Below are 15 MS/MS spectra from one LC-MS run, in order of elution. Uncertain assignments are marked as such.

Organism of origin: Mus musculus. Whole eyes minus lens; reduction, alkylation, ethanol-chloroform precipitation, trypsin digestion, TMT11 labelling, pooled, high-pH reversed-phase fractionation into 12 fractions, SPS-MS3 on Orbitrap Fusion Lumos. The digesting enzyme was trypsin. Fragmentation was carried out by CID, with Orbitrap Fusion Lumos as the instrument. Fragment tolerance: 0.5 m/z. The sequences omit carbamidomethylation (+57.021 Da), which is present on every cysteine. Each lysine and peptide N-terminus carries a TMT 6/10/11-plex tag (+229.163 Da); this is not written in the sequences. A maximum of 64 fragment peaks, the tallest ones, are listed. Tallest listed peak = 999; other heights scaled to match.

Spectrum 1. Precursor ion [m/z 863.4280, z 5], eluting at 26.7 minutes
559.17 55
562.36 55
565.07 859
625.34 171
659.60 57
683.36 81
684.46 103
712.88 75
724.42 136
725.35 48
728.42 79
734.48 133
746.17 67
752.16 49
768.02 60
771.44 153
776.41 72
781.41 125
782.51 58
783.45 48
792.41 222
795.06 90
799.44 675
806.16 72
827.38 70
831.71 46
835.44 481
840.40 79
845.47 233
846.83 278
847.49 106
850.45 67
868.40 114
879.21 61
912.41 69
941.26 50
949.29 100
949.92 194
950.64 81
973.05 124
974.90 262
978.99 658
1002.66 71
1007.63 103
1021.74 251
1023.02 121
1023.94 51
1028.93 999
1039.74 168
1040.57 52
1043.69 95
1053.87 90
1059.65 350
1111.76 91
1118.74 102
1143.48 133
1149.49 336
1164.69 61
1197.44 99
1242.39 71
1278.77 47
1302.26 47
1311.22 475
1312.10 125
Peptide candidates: no reliable match

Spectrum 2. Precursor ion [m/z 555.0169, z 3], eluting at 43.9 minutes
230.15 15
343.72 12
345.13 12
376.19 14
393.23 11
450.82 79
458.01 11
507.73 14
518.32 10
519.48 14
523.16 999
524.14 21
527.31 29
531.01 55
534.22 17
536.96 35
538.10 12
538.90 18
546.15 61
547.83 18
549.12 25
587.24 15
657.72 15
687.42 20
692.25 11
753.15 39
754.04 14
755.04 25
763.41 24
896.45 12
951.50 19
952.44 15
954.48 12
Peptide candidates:
* KVVDNTTAK (confidence 80%)
* something unlisted (confidence 20%)
Fragment annotation: 450.82: b4++; 763.41: y5

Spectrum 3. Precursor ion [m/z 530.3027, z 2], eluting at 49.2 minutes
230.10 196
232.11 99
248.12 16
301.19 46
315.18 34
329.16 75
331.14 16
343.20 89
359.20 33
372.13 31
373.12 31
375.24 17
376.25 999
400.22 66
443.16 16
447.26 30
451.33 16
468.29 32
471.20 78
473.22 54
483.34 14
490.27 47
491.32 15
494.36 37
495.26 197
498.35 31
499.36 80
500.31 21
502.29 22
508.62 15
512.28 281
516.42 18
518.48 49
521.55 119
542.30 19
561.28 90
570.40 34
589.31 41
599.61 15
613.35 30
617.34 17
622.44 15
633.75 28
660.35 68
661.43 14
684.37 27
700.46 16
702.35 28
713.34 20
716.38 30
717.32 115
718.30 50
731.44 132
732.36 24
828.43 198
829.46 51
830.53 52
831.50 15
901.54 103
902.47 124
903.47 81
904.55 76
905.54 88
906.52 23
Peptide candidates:
* VATETPGR (confidence 25%)
* LQVATANN (confidence 10%)
* something unlisted (confidence 65%)
Fragment annotation (best match): 232.11: y2; 301.19: a1; 400.22: b2; 473.22: a3; 521.55: parent-H2O++; 660.35: y6; 661.43: y6 iso1; 731.44: b5 or y7; 828.43: b6; 829.46: b6 iso1

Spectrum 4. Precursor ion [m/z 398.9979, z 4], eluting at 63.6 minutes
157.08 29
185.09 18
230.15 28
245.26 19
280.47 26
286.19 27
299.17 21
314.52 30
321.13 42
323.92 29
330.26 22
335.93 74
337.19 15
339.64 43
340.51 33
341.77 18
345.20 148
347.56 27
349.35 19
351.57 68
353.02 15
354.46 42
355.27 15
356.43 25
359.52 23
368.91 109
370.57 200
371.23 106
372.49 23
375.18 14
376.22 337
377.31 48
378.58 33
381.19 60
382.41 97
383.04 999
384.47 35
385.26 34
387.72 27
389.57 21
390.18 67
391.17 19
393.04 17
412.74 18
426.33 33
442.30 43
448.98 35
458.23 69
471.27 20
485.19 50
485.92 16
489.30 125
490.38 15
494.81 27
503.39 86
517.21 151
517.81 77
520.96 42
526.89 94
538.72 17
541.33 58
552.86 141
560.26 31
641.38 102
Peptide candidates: none found

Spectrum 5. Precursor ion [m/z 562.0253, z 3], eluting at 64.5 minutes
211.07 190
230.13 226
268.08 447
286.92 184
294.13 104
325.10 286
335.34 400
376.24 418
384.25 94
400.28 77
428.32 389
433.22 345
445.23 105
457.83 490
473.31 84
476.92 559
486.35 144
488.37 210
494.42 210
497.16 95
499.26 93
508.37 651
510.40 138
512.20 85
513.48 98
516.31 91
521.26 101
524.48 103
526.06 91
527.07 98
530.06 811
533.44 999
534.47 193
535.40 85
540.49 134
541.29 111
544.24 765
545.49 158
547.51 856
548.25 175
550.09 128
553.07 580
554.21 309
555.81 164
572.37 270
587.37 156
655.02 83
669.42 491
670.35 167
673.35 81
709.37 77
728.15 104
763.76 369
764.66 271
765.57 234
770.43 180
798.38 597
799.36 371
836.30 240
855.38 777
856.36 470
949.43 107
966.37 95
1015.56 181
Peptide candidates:
* KPTETPPVK (confidence 70%)
* something unlisted (confidence 30%)
Fragment annotation: 286.92: y3++; 294.13: b1++; 335.34: y4++; 376.24: y1; 457.83: b4++; 508.37: b5++; 572.37: y3; 587.37: b1; 655.02: b8++; 669.42: y4; 670.35: y4 iso1; 770.43: y5; 1015.56: b5

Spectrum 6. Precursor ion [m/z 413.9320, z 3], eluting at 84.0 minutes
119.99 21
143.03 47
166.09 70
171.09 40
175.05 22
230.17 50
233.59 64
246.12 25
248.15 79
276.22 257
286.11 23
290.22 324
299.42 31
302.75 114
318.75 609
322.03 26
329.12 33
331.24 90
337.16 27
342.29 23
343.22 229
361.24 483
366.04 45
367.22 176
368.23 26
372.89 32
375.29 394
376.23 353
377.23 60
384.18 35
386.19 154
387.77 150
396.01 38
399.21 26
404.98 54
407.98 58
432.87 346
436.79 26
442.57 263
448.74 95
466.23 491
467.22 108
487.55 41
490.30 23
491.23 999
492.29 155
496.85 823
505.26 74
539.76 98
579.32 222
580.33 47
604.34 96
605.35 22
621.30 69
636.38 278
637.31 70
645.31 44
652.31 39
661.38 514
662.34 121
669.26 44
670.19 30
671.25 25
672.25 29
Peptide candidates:
* LVPPGGNK (confidence 55%)
* IVHADVK (confidence 5%)
* something unlisted (confidence 40%)
Fragment annotation (best match): 302.75: y4++; 318.75: b4++; 343.22: b1; 367.22: b6-H2O++ or b6-NH3++; 432.87: b7++; 490.30: y2; 604.34: y4; 605.35: y4 iso1; 636.38: b4; 637.31: b4 iso1

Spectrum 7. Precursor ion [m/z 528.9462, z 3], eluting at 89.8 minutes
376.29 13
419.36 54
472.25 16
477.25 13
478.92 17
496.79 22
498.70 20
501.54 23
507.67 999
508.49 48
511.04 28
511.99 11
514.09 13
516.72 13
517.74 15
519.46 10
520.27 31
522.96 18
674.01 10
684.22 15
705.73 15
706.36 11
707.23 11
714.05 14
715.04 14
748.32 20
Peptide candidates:
* LEM(+15.99)EIETYRR (confidence 90%)
Mass error: -0.8 ppm; Cleavages seen: 1 of 9; Protein match: Keratin, type I cytoskeletal 12 (Krt12, Q64291); Protein positions: 415-424
Fragment annotation: 419.36: y6++

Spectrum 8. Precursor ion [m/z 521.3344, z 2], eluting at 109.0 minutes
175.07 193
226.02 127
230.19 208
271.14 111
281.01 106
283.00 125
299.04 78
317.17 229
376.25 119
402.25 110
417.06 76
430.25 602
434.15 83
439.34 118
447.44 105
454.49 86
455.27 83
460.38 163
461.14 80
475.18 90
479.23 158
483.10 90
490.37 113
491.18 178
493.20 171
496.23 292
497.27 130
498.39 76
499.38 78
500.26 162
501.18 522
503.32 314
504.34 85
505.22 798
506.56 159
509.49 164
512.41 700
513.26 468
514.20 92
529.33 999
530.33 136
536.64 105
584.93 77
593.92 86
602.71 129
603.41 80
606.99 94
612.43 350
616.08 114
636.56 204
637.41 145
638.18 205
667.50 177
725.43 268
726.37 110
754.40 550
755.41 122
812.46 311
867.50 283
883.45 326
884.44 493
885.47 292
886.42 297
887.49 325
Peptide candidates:
* SLVPQLR (confidence 65%)
* something unlisted (confidence 35%)
Fragment annotation: 175.07: y1; 271.14: y2-NH3; 317.17: b1; 402.25: a2; 430.25: b2; 496.23: y4-NH3; 497.27: y4-NH3 iso1; 512.41: parent-H2O++; 513.26: y4; 514.20: y4 iso1; 529.33: b3; 530.33: b3 iso1; 612.43: y5; 725.43: y6; 726.37: y6 iso1; 754.40: b5; 755.41: b5 iso1; 867.50: b6

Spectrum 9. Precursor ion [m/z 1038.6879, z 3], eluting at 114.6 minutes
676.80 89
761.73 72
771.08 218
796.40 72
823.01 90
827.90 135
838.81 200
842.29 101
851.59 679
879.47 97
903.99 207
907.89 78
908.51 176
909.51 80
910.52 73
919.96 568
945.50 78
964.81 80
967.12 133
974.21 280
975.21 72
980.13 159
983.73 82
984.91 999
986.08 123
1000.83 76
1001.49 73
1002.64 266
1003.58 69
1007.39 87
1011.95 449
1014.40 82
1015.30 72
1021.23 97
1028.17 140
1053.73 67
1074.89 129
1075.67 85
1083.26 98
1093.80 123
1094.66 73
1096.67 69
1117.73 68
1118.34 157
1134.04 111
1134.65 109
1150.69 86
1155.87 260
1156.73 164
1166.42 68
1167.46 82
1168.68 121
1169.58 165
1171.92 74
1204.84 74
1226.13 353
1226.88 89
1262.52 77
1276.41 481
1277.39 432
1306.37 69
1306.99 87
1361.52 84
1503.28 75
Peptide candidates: unassigned

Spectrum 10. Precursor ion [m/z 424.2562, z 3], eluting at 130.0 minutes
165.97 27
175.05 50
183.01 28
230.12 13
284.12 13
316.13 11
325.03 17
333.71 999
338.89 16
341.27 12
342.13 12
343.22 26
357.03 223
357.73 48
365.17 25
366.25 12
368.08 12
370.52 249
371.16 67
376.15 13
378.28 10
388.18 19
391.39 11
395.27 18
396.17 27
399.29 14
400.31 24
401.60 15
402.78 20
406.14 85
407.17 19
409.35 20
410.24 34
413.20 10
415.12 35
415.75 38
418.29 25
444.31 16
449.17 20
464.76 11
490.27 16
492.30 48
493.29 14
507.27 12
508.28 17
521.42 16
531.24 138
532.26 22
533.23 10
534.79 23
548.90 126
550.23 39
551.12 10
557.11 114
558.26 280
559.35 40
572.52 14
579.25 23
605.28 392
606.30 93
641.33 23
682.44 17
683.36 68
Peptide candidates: not identified

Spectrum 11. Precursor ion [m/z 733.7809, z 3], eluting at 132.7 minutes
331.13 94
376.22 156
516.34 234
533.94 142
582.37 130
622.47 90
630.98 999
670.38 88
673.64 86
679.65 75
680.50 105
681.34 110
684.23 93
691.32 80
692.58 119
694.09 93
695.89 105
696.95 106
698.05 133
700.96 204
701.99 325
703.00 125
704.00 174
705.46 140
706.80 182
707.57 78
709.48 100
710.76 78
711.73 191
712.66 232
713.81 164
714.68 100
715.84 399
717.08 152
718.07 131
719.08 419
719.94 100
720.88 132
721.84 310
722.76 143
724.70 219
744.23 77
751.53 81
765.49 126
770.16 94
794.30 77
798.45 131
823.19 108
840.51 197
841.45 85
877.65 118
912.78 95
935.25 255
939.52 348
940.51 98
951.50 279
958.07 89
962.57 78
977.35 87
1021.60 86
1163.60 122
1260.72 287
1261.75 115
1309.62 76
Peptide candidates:
* TPELGIVPPPPTARPAK (confidence 90%)
Mass error: +0.7 ppm; Cleavages seen: 7 of 16
Fragment annotation: 331.13: b1; 376.22: y1; 533.94: y8++; 582.37: y9++; 630.98: y10++; 670.38: b4; 680.50: y11++; 765.49: y13++; 840.51: b6; 841.45: b6 iso1; 912.78: b16++; 935.25: y16++; 939.52: b7; 940.51: b7 iso1; 1163.60: y9; 1260.72: y10; 1261.75: y10 iso1; 1309.62: b11-H2O

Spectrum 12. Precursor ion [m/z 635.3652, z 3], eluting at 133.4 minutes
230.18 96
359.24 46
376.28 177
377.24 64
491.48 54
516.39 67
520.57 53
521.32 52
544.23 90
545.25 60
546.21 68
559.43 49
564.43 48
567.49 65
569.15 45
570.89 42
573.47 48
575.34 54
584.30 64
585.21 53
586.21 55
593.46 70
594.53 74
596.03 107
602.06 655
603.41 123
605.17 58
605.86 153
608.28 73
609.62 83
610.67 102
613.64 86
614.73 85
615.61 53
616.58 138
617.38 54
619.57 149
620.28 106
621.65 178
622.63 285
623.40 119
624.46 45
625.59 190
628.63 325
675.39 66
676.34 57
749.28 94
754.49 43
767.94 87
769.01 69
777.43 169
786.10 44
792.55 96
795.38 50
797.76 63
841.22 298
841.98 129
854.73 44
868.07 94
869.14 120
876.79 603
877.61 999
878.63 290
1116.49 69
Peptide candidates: no reliable match

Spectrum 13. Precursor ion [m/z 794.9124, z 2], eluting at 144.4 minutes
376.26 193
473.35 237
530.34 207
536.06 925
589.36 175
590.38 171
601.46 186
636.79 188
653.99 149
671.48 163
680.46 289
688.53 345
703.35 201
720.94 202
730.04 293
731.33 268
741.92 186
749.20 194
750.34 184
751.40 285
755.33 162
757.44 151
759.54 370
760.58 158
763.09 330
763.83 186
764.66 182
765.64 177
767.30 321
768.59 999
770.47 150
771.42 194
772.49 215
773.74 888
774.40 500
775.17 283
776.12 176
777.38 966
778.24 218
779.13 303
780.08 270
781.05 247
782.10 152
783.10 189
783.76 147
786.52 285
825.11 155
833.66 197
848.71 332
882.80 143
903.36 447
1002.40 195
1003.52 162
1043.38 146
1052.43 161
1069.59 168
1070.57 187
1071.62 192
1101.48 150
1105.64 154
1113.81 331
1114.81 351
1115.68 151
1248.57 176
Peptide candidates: none found

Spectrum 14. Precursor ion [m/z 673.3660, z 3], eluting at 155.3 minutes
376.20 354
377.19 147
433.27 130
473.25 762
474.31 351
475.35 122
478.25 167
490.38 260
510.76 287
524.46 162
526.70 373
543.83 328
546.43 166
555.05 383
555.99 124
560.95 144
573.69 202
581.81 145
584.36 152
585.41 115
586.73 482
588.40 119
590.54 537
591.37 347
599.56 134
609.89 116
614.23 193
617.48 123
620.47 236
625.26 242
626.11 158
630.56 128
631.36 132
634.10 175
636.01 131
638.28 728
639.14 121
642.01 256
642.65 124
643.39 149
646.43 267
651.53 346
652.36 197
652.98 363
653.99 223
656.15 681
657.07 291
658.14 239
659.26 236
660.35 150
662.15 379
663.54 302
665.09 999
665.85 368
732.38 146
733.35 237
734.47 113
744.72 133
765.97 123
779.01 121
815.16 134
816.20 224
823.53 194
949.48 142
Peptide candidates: unassigned

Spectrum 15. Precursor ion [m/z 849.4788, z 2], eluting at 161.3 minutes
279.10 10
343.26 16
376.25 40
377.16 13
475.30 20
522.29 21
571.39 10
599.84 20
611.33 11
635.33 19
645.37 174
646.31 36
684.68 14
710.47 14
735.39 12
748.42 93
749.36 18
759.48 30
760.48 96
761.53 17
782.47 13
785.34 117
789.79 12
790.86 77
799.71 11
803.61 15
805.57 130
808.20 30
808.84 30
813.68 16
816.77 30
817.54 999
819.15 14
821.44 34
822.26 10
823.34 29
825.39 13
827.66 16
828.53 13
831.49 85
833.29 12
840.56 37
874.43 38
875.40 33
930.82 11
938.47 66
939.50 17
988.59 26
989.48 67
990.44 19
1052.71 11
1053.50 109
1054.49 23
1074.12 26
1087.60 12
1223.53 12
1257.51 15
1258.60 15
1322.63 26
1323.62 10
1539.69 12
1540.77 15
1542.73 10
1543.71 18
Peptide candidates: unknown